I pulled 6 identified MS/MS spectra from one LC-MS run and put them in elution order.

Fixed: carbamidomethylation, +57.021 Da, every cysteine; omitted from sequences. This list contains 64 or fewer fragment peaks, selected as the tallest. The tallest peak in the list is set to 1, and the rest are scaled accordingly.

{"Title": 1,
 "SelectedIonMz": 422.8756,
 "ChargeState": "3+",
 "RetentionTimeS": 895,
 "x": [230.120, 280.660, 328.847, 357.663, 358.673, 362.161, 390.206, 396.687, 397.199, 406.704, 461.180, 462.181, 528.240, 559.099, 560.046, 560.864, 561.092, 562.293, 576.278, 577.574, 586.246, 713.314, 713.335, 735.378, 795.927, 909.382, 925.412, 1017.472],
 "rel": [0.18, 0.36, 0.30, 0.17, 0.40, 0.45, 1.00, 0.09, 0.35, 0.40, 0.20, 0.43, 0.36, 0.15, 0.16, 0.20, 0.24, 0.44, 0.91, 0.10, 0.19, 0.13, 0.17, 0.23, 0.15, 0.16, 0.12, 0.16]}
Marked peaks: 390.206 [y4] | 576.278 [y6] | 713.335 [y7] | 925.412 [y9] | 396.687 [y8-H2O++]
Hits:
  VIEDPHADGSAR (90%)

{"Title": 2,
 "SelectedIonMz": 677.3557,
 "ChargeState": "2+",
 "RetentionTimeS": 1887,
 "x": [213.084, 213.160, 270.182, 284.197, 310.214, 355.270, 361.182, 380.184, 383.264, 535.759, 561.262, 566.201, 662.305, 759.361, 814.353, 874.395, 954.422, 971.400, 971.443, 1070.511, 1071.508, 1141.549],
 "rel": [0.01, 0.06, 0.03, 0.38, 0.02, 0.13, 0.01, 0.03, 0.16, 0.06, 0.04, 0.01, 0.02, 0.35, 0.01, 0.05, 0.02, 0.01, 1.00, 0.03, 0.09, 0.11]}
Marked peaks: 361.182 [y3] | 561.262 [y5] | 662.305 [y6] | 759.361 [y7] | 380.184 [y7++] | 874.395 [y8] | 971.443 [y9] | 1070.511 [y10] | 535.759 [y10++] | 1141.549 [y11] | 213.160 [b2] | 284.197 [b3] | 383.264 [b4] | 954.422 [y9-NH3] | 355.270 [a4] | 270.182 [internal VAV]
Hits:
  LVAVPDPTAEADR (99%)

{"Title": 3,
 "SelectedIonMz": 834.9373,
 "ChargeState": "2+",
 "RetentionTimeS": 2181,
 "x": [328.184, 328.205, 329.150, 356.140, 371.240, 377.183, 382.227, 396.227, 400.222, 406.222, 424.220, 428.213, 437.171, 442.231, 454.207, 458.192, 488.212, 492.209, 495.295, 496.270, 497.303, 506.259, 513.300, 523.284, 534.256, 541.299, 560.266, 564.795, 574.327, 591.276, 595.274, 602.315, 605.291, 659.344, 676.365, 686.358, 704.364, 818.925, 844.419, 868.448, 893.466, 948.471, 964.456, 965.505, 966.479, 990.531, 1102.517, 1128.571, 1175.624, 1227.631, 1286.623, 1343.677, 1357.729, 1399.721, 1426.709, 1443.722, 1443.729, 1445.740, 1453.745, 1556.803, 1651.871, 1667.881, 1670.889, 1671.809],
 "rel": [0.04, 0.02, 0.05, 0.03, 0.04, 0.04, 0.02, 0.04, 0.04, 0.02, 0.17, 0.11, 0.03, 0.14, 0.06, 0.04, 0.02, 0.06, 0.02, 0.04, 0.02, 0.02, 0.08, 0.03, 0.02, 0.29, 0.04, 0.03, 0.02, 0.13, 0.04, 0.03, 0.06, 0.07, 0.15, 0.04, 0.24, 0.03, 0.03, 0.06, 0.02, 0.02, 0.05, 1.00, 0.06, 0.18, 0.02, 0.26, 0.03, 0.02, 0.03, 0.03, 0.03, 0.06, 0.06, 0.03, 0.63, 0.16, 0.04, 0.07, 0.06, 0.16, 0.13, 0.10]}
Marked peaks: 371.240 [y3] | 868.448 [y8] | 965.505 [y9] | 1128.571 [y10] | 564.795 [y10++] | 1227.631 [y11] | 442.231 [b5] | 541.299 [b6] | 704.364 [b7] | 948.471 [y9-NH3] | 424.220 [b5-H2O] | 523.284 [b6-H2O] | 686.358 [b7-H2O] | 513.300 [a6] | 676.365 [a7] | 595.274 [internal PPAAEE]
Hits:
  GGVIDVYPPAAEEPVR (90%)

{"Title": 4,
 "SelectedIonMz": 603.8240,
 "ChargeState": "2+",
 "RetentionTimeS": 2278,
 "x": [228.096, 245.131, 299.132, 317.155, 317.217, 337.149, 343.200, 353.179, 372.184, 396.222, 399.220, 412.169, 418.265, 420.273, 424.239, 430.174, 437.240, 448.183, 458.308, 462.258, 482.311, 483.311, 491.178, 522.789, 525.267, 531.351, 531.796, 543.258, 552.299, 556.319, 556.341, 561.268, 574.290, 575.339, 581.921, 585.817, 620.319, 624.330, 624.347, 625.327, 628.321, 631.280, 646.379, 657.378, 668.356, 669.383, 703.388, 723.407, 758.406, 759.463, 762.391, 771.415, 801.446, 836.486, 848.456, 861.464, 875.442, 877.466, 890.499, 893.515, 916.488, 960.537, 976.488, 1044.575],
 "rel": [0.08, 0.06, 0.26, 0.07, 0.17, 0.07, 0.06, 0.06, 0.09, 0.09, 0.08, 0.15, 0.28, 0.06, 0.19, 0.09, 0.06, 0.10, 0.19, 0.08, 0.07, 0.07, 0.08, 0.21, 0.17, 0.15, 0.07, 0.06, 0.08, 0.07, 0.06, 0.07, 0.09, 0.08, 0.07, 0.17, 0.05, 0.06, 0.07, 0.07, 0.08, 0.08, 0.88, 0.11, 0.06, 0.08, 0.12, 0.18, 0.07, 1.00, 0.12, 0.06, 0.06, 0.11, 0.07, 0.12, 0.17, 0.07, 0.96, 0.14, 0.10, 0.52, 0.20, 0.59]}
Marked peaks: 317.217 [y3] | 418.265 [y4] | 531.351 [y5] | 646.379 [y6] | 759.463 [y7] | 890.499 [y8] | 531.796 [y10++] | 448.183 [b5] | 561.268 [b6] | 437.240 [y8-NH3++] | 1044.575 [y10-H2O] | 522.789 [y10-H2O++] | 228.096 [b3-H2O] | 299.132 [b4-H2O] | 430.174 [b5-H2O] | 543.258 [b6-H2O] | 245.131 [internal ML]
Hits:
  GSTAMLDITLGK (99%)

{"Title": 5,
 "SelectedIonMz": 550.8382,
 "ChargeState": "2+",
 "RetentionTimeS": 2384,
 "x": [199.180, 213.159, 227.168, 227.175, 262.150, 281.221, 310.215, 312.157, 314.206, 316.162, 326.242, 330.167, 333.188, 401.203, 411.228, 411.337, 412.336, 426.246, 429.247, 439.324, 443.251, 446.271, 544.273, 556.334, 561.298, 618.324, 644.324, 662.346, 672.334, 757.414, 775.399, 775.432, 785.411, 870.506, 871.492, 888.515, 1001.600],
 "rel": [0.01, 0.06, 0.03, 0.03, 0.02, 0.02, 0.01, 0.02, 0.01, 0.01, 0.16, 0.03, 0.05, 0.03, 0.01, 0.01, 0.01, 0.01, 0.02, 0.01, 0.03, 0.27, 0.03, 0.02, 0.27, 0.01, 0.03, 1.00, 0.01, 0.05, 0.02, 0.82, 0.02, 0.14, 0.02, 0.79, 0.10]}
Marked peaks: 262.150 [y2] | 333.188 [y3] | 446.271 [y4] | 561.298 [y5] | 662.346 [y6] | 775.432 [y7] | 888.515 [y8] | 1001.600 [y9] | 213.159 [b2] | 326.242 [b3] | 439.324 [b4] | 316.162 [y3-NH3] | 429.247 [y4-NH3] | 544.273 [y5-NH3] | 644.324 [y6-H2O] | 757.414 [y7-H2O] | 870.506 [y8-H2O] | 871.492 [y8-NH3] | 199.180 [internal LL-CO] | 227.175 [internal LL] | 312.157 [internal LTD-H2O] | 330.167 [internal LTD] | 401.203 [internal TDIA] | 443.251 [internal LLTD]
Hits:
  VLLLTDIASR (99%)

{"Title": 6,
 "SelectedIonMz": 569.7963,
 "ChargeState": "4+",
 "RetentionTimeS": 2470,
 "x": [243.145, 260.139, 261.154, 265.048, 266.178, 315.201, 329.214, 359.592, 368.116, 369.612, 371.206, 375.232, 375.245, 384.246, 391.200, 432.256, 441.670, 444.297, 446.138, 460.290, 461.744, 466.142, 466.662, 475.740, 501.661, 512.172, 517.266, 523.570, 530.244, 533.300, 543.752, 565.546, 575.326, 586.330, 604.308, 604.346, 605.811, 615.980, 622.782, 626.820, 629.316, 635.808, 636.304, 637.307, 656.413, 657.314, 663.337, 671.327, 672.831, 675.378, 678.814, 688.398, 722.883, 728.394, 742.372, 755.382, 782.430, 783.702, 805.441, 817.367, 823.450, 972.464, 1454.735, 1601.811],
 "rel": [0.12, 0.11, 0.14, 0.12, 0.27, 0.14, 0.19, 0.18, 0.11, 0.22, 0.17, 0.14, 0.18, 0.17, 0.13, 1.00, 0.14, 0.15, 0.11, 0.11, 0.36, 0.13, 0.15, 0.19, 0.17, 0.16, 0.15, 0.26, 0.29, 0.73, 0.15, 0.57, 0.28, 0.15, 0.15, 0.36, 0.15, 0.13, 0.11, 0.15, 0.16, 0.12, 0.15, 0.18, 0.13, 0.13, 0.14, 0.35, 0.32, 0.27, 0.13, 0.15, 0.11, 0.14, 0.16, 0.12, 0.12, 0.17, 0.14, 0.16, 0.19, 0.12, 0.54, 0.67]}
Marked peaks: 375.232 [y3] | 432.256 [y4] | 533.300 [y5] | 604.346 [y6] | 675.378 [y7] | 635.808 [b10++] | 671.327 [b11++] | 1454.735 [b12] | 1601.811 [b13] | 586.330 [y6-H2O] | 565.546 [prec-NH3++++] | 371.206 [internal VRD] | 391.200 [internal FAAT]
Hits:
  YDLHEIVRDEAIFAATGVTR (90%)

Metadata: In terms of species, the sample is from Caulobacter vibrioides NA1000. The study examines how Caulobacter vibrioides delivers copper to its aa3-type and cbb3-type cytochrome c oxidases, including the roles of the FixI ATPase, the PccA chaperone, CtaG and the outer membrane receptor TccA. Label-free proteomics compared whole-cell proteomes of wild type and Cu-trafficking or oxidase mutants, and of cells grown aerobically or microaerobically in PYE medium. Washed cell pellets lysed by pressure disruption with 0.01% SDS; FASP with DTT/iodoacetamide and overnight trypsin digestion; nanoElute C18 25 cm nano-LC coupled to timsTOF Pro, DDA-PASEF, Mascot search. Experimental condition: strain: NA1000; material: whole cells. Digestion enzyme: trypsin. Acquisition instrument: timsTOF Pro.